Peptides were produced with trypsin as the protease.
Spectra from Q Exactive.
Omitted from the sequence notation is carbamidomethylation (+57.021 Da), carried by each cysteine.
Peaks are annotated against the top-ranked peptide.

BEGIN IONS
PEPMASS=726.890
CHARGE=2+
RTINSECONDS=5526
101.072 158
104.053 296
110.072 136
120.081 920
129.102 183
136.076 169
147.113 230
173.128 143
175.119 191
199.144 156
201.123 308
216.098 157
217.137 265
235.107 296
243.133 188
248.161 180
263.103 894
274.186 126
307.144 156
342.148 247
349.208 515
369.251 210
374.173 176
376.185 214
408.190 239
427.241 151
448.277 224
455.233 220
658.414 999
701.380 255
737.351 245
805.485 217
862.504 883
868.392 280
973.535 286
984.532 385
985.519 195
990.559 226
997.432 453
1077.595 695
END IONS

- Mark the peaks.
  * 101.072 = Q immonium
* 120.081 = F immonium
* 129.102 = y1-18
* 147.113 = y1
* 173.128 = internal LS-28
* 201.123 = internal LS
* 216.098 = internal SQ
* 235.107 = a2
* 248.161 = y2
* 263.103 = b2
* 349.208 = y3
* 376.185 = b3
* 448.277 = y4
* 658.414 = y6
* 805.485 = y7
* 862.504 = y8
* 973.535 = y9-17
* 990.559 = y9
* 1077.595 = y10

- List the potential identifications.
  FDLSQGFPLVTTK
Confidence: very strong

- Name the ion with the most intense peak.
  The ion y6 gives the peak at m/z 658.414; it corresponds to the last 6 residues (PLVTTK), charge 1+.

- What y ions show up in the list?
  y1, y2, y3, y4, y6, y7, y8, y9 and y10.

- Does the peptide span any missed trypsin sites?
  None.